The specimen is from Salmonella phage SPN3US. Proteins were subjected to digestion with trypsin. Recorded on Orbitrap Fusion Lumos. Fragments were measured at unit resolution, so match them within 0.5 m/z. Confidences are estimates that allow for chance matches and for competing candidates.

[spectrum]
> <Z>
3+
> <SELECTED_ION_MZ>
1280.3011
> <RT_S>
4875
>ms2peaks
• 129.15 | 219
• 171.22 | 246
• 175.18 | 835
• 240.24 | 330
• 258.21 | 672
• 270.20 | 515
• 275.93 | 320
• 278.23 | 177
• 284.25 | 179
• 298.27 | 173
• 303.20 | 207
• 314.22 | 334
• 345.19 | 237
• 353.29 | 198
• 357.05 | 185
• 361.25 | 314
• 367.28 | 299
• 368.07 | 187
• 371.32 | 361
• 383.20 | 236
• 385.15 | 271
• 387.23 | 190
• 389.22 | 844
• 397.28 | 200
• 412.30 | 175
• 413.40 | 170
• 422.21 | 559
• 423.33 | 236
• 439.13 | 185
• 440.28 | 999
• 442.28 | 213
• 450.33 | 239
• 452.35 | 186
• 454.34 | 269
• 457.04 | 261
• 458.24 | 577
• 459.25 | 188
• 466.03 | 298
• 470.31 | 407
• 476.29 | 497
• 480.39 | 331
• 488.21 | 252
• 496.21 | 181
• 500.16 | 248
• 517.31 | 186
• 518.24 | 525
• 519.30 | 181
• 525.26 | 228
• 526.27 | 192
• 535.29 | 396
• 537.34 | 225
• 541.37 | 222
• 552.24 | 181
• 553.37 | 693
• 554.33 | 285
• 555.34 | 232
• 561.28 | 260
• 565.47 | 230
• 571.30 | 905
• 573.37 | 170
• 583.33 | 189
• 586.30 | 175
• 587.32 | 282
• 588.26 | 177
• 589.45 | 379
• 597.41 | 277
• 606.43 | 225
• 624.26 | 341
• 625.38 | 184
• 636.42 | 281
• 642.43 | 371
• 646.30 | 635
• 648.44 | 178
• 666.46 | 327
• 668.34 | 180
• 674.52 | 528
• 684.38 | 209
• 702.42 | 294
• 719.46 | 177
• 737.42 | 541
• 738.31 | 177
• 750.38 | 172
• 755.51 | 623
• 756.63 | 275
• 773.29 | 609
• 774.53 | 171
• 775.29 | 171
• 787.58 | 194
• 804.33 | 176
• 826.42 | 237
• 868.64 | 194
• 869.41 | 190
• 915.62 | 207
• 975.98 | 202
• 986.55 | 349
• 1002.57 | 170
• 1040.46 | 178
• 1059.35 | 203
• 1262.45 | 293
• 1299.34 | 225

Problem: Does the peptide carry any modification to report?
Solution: Yes, the peptide is modified: oxidation on M24.

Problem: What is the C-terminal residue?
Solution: Arginine, symbol R.

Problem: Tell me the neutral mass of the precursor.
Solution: 3837.881 Da = 3 × (m/z − 1.00728).

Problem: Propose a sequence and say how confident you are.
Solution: TSSLSILAIAGVEPYQEKPGEEYM[Oxidation]NEAQLSHFKR - 99%

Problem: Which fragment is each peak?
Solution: y1 175.18, y2 303.20, b4 389.22, y3 450.33, b5-H2O or y7++ 458.24, b5 476.29, y4 587.32, b6 589.45, y5 674.52, b7 702.42, y18+++ 737.42, b8-H2O 755.51, b8-H2O isotope 756.63, y6 787.58, y7 915.62, y8 986.55, y17++ 1040.46, y21++ 1299.34

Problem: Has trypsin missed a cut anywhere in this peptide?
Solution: Number missed: 1, directly after K33.

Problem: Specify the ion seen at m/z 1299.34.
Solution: For m/z 1299.34, the assignment is y21++: the last 21 residues (PYQEKPGEEYMNEAQLSHFKR), charge 2+.